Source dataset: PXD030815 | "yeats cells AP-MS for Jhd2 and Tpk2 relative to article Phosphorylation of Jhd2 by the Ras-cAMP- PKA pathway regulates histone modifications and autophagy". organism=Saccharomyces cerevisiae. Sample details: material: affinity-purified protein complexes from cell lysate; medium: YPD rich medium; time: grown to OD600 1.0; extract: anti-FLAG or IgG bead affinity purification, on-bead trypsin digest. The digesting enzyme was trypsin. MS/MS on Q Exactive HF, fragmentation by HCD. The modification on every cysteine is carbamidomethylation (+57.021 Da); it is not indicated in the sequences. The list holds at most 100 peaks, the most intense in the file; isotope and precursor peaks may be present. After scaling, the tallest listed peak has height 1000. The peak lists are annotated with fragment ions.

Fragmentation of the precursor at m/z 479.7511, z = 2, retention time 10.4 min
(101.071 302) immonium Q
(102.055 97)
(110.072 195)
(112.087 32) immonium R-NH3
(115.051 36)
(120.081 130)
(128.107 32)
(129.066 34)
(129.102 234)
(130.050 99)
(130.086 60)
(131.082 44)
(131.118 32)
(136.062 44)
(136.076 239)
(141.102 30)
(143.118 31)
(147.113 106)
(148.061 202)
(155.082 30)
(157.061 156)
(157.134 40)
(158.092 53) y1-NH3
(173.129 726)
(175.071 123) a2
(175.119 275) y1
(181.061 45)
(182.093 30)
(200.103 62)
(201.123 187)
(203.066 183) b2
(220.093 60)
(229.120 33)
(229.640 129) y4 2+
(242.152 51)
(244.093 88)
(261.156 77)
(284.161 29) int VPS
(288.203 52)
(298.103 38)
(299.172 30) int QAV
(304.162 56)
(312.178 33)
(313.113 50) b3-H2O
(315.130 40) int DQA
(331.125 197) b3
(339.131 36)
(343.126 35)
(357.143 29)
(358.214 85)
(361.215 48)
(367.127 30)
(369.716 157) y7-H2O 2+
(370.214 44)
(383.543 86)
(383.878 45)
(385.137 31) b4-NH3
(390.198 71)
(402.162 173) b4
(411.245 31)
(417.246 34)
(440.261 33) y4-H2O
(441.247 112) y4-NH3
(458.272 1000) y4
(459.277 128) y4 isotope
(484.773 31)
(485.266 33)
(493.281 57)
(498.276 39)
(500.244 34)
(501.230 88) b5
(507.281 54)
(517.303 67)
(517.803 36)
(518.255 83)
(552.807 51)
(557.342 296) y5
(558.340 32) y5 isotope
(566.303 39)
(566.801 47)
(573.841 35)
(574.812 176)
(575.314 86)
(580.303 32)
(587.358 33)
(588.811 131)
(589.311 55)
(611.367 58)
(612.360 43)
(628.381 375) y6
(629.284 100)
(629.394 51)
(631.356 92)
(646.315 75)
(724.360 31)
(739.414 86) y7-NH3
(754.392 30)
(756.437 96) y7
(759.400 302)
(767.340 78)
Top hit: SDQAVPSVR
Assignment confidence: firm
Alternative assignments: none
Mods: none
Theoretical neutral mass: 957.4880 Da
Share of listed intensity explained: 40%
Backbone bonds with an ion: 5 of 8
Source protein: Family of serine hydrolases 1 (FSH1, P38777)
Residues: 182-190
Protein's organism: Saccharomyces cerevisiae
Measured neutral mass: 957.488 Da
Order taken from the database: S1-D2, P6-V8